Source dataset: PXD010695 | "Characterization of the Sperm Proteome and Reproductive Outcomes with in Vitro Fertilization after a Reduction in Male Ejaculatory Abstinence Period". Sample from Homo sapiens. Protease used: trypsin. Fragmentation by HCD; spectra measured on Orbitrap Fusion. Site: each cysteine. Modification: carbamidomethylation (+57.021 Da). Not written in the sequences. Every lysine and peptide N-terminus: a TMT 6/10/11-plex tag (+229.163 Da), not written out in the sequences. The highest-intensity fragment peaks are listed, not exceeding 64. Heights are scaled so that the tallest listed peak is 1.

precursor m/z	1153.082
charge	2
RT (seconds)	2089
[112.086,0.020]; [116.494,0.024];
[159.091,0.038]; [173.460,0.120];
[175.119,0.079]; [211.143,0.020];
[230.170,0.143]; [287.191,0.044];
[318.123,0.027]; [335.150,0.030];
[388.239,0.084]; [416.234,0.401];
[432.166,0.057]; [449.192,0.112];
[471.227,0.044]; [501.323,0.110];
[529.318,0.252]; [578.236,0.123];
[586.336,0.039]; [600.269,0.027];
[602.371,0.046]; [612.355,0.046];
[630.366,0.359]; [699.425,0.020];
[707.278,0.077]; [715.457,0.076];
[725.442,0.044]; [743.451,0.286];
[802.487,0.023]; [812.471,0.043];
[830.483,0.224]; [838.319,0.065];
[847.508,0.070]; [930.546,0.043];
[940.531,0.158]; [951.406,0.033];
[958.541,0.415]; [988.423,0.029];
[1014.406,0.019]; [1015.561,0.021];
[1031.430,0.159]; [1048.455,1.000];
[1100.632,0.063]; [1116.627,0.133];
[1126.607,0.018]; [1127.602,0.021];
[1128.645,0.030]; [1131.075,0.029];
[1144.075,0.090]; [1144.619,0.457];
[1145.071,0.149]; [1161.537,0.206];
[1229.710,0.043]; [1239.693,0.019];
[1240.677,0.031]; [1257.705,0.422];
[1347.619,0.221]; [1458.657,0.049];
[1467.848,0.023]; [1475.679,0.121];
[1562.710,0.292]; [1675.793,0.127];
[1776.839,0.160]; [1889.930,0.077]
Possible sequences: {"GEITLSQWIPLMEENCR": "near certain"}
Formula: C97[13C]4H162N25[15N]O31S2
Calculated mass: 2304.1445 Da
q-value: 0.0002
Measured neutral mass: 2304.149 Da
Peak identities:
* 1048.455 = y8
* 1144.619 = b8
* 1257.705 = b9
* 958.541 = b7
* 416.234 = b2
* 630.366 = b4
* 1562.710 = y12
* 743.451 = b5
* 529.318 = b3
* 830.483 = b6
* 1347.619 = y10
* 1161.537 = y9
* 1776.839 = y14
* 1031.430 = y8-NH3
* 940.531 = b7-H2O
* 230.170 = whole tag
* 1116.627 = a8
* 1675.793 = y13
* 578.236 = y4
* 1475.679 = y11
* 449.192 = y3
* 501.323 = a3
* 1144.075 = p-H2O(2+)
* 388.239 = a2
* 175.119 = y1
* 1889.930 = y15
* 707.278 = y5
* 715.457 = a5
* 838.319 = y6
* 432.166 = y3-NH3
* 1458.657 = y11-NH3
* 612.355 = b4-H2O
* 602.371 = a4
* 471.227 = PLME internal
* 287.191 = b1
* 725.442 = b5-H2O
* 1229.710 = a9
* 812.471 = b6-H2O
* 930.546 = a7
* 159.091 = Imm-W
* 951.406 = y7
* 1240.677 = b9-NH3
* 335.150 = y2
* 318.123 = y2-NH3
* 600.269 = PLMEE internal
* 1467.848 = b11
* 802.487 = a6
* 1127.602 = b8-NH3
* 211.143 = IP internal
* 112.086 = Imm-R-NH3
* 1239.693 = b9-H2O
* 1126.607 = b8-H2O